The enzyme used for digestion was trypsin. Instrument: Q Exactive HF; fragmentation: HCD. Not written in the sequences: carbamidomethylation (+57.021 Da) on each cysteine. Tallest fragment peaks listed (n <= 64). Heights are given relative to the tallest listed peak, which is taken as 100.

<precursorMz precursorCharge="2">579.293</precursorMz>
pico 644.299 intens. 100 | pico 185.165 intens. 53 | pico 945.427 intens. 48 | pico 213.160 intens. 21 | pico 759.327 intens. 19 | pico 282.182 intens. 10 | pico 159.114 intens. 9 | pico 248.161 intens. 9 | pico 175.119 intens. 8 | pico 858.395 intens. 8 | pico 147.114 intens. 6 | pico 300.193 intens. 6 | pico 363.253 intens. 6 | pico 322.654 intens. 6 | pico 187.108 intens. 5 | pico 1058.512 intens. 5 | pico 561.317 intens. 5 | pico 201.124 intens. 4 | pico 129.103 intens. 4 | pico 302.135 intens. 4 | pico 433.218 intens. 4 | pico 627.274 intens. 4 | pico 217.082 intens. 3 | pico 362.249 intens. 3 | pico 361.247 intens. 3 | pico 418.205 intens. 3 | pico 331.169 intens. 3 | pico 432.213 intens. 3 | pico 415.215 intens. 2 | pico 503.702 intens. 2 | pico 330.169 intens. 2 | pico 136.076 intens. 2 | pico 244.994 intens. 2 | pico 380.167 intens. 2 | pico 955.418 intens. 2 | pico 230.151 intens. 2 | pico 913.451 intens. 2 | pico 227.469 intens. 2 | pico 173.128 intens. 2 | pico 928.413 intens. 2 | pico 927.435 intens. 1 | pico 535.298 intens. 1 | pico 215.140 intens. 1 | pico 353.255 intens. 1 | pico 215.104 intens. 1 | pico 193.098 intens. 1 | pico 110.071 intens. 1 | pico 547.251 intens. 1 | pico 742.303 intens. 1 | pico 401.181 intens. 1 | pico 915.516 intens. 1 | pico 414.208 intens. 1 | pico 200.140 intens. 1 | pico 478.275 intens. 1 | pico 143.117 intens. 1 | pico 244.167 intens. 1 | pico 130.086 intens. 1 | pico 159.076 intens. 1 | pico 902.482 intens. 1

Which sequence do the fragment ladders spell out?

Precursor (2+) at m/z 579.293: neutral mass 1156.571 Da.

y ions in order from the C-terminus, measured from water plus a proton (19.018):
y1 175.119: +156.101 = R
y3 418.205: +243.086 = possibly D + Q, or E + N, or G + W
y4 547.251: +129.046 = E
y5 644.299: +97.048 = P
y6 759.327: +115.028 = D
y7 858.395: +99.068 = V
y8 945.427: +87.032 = S
y9 1058.512: +113.085 = L/I
The whole peptide (MH+) lies 99.07 above the last y ion, matching V

From the N-terminus, the b series, with one proton (1.007) as its origin:
b2 213.160: +212.153 = possibly L/I + V
b3 300.193: +87.033 = S

The steps fix VLSVDPE(243.086 Da)R, where a mass stands for residues that they leave open. Any L could be I.

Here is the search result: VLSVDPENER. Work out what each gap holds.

243.086 = NE (calculated 243.086)
The whole peptide comes to 1156.572 Da, against 1156.571 measured.

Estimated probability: 99%
Matched peaks:
mz,ion
159.114,int(SV-CO)
173.128,int(LS-CO)
175.119,y1+
185.165,a2+
187.108,int(SV)
201.124,int(LS)
213.160,b2+
215.104,int(VD)
282.182,b3-H2O+
300.193,b3+
302.135,int(SVD)
322.654,y5++
380.167,y6++
401.181,y3-NH3+
418.205,y3+
547.251,y4+
627.274,y5-NH3+
644.299,y5+
742.303,y6-NH3+
759.327,y6+
858.395,y7+
945.427,y8+
1058.512,y9+